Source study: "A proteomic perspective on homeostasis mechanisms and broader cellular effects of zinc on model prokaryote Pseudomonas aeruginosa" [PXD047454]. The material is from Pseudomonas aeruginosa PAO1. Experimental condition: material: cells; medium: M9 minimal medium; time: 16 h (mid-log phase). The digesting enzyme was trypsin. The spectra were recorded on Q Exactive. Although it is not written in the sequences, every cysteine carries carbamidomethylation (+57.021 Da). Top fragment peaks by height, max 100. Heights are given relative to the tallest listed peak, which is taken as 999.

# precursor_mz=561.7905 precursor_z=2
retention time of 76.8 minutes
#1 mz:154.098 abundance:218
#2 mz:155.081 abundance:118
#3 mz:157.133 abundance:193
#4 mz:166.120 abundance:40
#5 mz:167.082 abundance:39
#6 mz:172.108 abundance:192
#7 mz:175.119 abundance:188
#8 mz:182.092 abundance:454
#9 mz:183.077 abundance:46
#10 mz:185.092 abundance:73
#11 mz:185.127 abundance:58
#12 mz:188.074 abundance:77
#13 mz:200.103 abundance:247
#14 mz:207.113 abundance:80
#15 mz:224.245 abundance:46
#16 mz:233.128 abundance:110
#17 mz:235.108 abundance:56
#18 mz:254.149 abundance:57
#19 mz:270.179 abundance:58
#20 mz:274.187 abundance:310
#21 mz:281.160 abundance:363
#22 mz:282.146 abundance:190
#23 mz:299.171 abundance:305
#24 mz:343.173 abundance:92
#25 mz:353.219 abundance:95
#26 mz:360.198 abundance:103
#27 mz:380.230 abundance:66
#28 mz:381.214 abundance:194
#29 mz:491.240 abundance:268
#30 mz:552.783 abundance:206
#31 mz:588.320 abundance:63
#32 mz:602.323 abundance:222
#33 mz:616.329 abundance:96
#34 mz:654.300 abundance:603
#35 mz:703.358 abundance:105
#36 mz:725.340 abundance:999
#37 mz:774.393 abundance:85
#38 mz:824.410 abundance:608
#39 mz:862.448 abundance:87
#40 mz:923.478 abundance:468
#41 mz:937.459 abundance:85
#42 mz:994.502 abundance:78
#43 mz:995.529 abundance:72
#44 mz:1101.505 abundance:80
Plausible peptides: {"QAVVAYMAGGR": "almost certain"}
Share of listed intensity explained: 71%
Cleavages seen: 7 of 10
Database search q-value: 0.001
Precursor neutral mass: 1121.566 Da
Termini: one end was not made by the enzyme
Residues whose order the peaks leave open: Q1-A2, A8-G10
Assigned peaks:
172.108,a2
175.119,y1
182.092,b2-H2O
183.077,b2-NH3
200.103,b2
207.113,internal AY-CO
235.108,internal AY
270.179,internal AVV
281.160,b3-H2O
282.146,b3-NH3
299.171,b3
343.173,y4-NH3
360.198,y4
380.230,b4-H2O
381.214,b4-NH3
491.240,y5
552.783,prec-H2O++
654.300,y6
725.340,y7
824.410,y8
923.478,y9